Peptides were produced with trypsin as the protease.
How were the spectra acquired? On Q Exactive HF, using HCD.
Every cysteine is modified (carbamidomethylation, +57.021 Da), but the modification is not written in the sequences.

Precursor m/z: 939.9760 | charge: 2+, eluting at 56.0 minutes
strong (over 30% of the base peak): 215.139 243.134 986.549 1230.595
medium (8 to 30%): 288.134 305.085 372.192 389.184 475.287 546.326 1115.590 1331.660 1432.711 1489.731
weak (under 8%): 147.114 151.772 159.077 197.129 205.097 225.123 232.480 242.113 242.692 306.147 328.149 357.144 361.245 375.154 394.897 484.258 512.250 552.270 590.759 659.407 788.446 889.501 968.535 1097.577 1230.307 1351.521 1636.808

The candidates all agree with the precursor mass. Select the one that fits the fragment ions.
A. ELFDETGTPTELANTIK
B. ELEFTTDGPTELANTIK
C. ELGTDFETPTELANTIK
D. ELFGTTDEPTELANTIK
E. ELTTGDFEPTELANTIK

ELFGTTDEPTELANTIK (D).

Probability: 0.99
Fragment ions: 147.11 = y1 +K, 361.25 = y3 +TI, 475.29 = y4 +N, 546.33 = y5 +A, 659.41 = y6 +L, 788.45 = y7 +E, 889.50 = y8 +T, 986.55 = y9 +P, 1115.59 = y10 +E, 1331.66 = y12 +TD, 1432.71 = y13 +T, 1489.73 = y14 +G, 1636.81 = y15 +F, 243.13 = b2 +EL, 968.54 = y9-H2O, 1097.58 = y10-H2O, 225.12 = b2-H2O, 372.19 = b3-H2O, 215.14 = a2, 159.08 = int GT, 205.10 = int FG, 328.15 = int EPT